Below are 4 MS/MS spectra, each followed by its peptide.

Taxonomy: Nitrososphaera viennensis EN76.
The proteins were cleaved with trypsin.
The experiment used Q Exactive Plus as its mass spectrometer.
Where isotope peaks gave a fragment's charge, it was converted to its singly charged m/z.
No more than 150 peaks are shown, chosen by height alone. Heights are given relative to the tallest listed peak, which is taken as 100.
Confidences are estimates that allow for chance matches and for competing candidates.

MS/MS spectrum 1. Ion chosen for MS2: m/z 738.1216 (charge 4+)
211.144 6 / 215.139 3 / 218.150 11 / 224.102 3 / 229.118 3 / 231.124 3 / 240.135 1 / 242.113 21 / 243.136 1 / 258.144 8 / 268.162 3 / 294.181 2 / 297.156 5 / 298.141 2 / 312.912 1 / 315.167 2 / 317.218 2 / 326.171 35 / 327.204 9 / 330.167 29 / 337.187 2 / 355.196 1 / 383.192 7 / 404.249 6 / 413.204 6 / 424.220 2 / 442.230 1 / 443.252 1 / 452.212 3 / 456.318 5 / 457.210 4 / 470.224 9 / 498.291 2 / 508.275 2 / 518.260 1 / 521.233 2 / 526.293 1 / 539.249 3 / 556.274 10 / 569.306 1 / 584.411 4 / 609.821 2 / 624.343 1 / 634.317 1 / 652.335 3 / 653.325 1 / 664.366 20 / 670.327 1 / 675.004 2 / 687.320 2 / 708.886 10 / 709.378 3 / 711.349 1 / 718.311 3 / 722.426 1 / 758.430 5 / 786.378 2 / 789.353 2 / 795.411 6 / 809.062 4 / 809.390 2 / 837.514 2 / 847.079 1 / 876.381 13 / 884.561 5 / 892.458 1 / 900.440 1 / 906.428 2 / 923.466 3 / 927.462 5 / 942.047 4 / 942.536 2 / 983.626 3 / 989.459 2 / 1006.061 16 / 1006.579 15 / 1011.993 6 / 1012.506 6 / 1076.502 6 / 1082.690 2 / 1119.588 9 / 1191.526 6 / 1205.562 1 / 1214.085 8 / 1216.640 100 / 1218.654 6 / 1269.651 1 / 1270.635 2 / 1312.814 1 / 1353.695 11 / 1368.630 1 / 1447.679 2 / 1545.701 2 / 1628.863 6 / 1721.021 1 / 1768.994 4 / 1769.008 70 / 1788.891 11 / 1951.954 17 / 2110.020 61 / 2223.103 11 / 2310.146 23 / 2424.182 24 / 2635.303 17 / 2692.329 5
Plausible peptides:
1) GISGPLDSISAYC(cam)FKHPPVQMPYSVAK, confident
Explained peaks:
218.150	y2
317.218	y3
404.249	y4
664.366	y6
795.411	y7
923.466	y8
1119.588	y10
1216.640	y11
1353.695	y12
1628.863	y14
1788.891	y15
1951.954	y16
1011.993	y17^2+
675.004	y17^3+
2110.020	y18
2223.103	y19
2310.146	y20
809.062	y21^3+
2635.303	y23
2692.329	y24
258.144	b3
315.167	b4
906.428	y8-NH3
240.135	b3-H2O
297.156	b4-H2O
211.144	PL internal
224.102	SGP-H2O internal
229.118	LD internal
242.113	SGP internal
294.181	PPV internal
326.171	PLD internal
355.196	ISGP internal
383.192	GPLD internal
413.204	PLDS internal
518.260	PYSVA internal
809.390	y21^3+ iso1

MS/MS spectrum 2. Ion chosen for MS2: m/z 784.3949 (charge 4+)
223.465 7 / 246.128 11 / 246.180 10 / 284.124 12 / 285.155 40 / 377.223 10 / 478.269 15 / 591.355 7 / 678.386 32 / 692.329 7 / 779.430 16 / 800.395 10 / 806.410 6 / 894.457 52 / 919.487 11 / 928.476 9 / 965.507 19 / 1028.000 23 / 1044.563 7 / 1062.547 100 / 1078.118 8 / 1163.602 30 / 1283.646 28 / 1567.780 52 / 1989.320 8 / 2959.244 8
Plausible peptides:
1) ALASYGDKIMLPTDHVAAMSPADTSITMVK, probable
Explained peaks:
246.180	y2
377.223	y3
478.269	y4
591.355	y5
678.386	y6
779.430	y7
894.457	y8
965.507	y9
1062.547	y10
806.410	b8
919.487	b9
1163.602	b11
1028.000	b20-H2O^2+
1567.780	prec^2+
284.124	PAD internal

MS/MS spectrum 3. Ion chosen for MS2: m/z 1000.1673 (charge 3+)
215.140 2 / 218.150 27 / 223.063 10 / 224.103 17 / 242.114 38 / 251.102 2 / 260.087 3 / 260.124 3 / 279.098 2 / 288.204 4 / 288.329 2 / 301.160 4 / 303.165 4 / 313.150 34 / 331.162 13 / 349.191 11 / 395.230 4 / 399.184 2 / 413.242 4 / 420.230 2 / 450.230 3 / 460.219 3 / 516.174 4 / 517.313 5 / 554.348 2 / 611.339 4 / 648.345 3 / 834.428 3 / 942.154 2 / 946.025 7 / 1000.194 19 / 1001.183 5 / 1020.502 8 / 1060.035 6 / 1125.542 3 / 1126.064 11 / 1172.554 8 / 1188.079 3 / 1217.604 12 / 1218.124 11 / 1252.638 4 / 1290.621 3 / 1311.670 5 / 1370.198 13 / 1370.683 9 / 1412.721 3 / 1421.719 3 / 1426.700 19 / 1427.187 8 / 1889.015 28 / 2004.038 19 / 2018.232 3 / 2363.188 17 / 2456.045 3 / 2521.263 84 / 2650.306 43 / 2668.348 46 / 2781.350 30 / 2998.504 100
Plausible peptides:
1) GTTAFSALMDDFRANVAQNRDALLAMAK, probable
Explained peaks:
218.150	y2
349.191	y3
420.230	y4
1889.015	y17
2004.038	y18
1060.035	y19^2+
1125.542	y20^2+
2363.188	y21
1217.604	y22^2+
2521.263	y23
2668.348	y24
1370.198	y25^2+
260.124	b3
331.162	b4
2650.306	b25
2781.350	b26
1426.700	b27^2+
1252.638	y23-NH3^2+
242.114	b3-H2O
313.150	b4-H2O
460.219	b5-H2O
303.165	a4
2998.504	prec
413.242	DALL internal

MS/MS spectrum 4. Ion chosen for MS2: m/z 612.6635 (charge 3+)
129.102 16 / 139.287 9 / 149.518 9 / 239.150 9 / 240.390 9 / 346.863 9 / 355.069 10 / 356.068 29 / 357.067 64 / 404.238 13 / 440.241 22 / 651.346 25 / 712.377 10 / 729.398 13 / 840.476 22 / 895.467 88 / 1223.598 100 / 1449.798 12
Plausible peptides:
1) VRVENNKTPFTGQFAK, probable
Explained peaks:
651.346	y6
895.467	y8
712.377	b6
840.476	b7
129.102	y1-H2O
239.150	b2-NH3